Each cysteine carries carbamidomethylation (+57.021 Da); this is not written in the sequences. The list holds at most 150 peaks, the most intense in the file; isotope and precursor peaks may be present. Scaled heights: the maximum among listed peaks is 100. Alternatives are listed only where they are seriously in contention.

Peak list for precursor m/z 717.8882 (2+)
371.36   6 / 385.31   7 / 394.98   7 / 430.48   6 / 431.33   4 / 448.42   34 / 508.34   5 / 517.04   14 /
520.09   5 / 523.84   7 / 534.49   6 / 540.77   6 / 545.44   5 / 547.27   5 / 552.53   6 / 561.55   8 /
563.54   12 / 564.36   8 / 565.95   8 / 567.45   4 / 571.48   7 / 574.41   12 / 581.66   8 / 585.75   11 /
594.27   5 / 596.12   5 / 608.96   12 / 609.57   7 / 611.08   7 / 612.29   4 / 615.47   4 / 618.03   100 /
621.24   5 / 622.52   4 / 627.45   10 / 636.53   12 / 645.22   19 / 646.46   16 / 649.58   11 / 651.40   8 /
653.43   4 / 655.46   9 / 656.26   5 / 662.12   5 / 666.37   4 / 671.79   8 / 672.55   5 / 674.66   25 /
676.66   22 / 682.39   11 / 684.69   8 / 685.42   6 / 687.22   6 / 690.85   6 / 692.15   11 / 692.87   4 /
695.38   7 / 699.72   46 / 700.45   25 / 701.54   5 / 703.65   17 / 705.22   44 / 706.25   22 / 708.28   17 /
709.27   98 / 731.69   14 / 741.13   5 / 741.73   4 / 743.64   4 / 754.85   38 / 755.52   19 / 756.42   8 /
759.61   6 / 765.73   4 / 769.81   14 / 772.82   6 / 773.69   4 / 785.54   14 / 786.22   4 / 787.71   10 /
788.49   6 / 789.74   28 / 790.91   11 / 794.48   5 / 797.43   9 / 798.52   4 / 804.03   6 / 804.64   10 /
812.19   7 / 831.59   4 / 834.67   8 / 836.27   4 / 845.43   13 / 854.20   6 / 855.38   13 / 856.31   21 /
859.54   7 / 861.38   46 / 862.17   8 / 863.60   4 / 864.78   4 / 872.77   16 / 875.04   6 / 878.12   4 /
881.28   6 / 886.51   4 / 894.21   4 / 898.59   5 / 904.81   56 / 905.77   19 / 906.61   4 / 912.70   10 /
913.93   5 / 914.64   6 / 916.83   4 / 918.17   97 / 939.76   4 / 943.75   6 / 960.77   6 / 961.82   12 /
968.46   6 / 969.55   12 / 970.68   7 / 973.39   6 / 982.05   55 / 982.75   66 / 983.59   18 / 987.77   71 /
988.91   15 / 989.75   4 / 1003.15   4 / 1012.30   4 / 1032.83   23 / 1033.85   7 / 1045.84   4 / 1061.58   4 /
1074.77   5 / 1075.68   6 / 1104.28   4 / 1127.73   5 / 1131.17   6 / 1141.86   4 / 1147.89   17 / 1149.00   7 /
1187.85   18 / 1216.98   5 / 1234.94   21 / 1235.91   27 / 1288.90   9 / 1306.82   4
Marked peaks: 448.42 = y4, 563.54 = y5, 676.66 = y6, 789.74 = y7, 904.81 = y8, 1032.83 = y9, 517.04 = y9^2, 1147.89 = y10, 1234.94 = y11, 618.03 = y11^2, 674.66 = y12^2, 759.61 = b7, 872.77 = b8, 987.77 = b9, 1074.77 = b10, 1187.85 = b11, 1288.90 = b12, 430.48 = y4-H2O, 385.31 = b4-H2O, 709.27 = parent-H2O^2, 790.91 = y7 iso1, 905.77 = y8 iso1, 988.91 = b9 iso1, 1033.85 = y9 iso1, 1149.00 = y10 iso1
Proposed sequence: SLSDKDLLDSLTK
ID confidence: 0.99
Modifications: none
Chemical formula: C61H107N15O24
Monoisotopic mass: 1433.7613 Da
Share of listed intensity explained: 33%
Observed mass: 1433.762 Da
Order taken from the database: none

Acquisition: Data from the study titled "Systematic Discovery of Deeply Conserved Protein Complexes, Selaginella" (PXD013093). Organism(s): Selaginella moellendorffii. Sample conditions: run type: fraction series; material: green tissue; extract: native protein extract, size exclusion chromatography; fraction: SEC fraction 33. The sample was digested using trypsin. The peptides were measured on Orbitrap Fusion Lumos. Fragment masses are of low resolution, good to about 0.5 m/z.